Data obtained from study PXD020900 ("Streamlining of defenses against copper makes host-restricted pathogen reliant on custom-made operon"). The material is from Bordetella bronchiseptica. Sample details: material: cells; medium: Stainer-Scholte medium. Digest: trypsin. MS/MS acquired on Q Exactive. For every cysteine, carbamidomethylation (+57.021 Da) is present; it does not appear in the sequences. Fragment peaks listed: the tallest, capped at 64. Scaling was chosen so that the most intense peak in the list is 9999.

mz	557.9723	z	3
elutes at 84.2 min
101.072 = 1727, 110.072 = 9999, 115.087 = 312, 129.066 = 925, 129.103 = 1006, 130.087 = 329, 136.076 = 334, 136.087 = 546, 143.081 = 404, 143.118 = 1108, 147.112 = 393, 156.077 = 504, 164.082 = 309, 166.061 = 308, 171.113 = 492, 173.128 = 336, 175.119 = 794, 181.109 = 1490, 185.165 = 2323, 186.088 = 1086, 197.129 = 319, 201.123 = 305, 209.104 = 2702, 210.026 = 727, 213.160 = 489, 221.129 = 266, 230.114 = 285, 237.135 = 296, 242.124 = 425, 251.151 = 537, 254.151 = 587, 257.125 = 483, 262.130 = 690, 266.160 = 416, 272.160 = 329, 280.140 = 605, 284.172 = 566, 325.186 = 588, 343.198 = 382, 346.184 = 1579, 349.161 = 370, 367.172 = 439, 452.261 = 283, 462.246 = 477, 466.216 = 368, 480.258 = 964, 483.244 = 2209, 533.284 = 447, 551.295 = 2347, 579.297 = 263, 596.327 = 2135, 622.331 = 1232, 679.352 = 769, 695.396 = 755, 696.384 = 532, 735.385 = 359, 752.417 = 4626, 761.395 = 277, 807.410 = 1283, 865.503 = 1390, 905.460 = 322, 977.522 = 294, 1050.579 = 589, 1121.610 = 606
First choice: HAASLAAGQIGVLHGNR
Conf.: almost certain, 99%
PTMs: none
Chemical formula: C71H118N26O21
Theoretical neutral mass: 1670.8965 Da
Matched intensity: 87%
Bonds covered: 14 of 16
From protein: Tryptophan synthase beta chain (trpB, Q7WD04)
Protein positions: 272-288
Organism: Bordetella bronchiseptica
Observed mass: 1670.895 Da
Order not shown by the fragments: H1-A2, G15-N16
Explained peaks:
110.072	immonium H
752.417	y7
209.104	b2
551.295	b6
185.165	VL-CO internal
483.244	y4
596.327	y5
101.072	immonium Q
346.184	y3
181.109	a2
865.503	y8
807.410	b9
622.331	b7
143.118	IG-CO internal
186.088	GQ internal
480.258	b5
129.066	AG internal
175.119	y1
679.352	b8
695.396	y6
262.130	b3-H2O
1121.610	y11
280.140	b3
1050.579	y10
254.151	ASL-H2O internal
251.151	LH internal
171.113	IG internal
213.160	VL internal
257.125	AGQ internal
462.246	b5-H2O
533.284	b6-H2O
367.172	b4
242.124	y4 2+
143.081	AA internal
343.198	AASL internal
349.161	b4-H2O
466.216	y4-NH3
735.385	y7-NH3
173.128	SL-CO internal
272.160	ASL internal
115.087	AA-CO internal
201.123	SL internal
977.522	b11
230.114	AAS internal
452.261	a5
579.297	y5-NH3